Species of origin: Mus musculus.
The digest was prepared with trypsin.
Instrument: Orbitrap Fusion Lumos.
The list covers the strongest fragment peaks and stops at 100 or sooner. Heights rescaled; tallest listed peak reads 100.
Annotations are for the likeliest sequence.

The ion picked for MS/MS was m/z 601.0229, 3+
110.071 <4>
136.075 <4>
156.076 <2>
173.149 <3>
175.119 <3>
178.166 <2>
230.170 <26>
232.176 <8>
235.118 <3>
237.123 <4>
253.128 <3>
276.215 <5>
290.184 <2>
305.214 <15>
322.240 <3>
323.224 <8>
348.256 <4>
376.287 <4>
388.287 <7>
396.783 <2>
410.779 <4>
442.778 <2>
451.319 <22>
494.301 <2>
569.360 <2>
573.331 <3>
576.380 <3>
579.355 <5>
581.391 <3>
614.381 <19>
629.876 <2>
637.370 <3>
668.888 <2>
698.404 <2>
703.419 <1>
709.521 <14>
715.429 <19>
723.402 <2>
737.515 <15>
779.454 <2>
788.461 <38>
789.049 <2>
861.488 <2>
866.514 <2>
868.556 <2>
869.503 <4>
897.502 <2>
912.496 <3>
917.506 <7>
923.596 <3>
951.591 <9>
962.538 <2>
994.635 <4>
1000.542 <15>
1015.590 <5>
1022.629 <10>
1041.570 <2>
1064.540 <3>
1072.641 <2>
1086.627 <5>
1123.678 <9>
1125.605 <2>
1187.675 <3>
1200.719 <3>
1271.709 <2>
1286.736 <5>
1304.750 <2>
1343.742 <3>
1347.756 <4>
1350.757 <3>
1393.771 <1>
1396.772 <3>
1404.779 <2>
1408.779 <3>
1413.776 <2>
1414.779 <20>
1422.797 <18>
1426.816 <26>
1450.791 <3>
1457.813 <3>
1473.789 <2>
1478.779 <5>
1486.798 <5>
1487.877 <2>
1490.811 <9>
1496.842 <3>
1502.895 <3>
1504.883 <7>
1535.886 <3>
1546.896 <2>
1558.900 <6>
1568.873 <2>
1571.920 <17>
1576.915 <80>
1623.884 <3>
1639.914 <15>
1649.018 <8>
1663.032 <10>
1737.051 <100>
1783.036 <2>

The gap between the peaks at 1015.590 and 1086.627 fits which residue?
That is a gap of 71.037, so it matches alanine (A) (residue mass 71.037).

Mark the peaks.
y(1) 451.319; y(3) 715.429; y(2) 614.381; y(6)-CH4SO 1000.542; b(1) 737.515; whole tag 305.214; a(1) 709.521; b(4)-CH4SO 1022.629; b(3)-CH4SO 951.591; b(5)-CH4SO 1123.678; y(5) 917.506; b(4) 1086.627; b(3) 1015.590; b(6)-CH4SO 1286.736; immonium Y 136.075; b(5) 1187.675; y(6) 1064.540; b(2) 2+ 442.778; y(3)-NH3 698.404

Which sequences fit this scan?
[+304.2071]-K[+304.2071]M[+15.9949]MATYK[+304.2071] [probable]

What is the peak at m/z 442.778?
The annotation at m/z 442.778 is b(2) 2+, which stands for the first 2 residues (KM), charge 2+.

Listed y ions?
y1, y2, y3, y5 and y6.

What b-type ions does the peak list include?
b1, b2, b3, b4 and b5.

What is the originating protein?
Succinate dehydrogenase [ubiquinone] iron-sulfur subunit, mitochondrial (Sdhb, Q9CQA3), residues 270 to 276.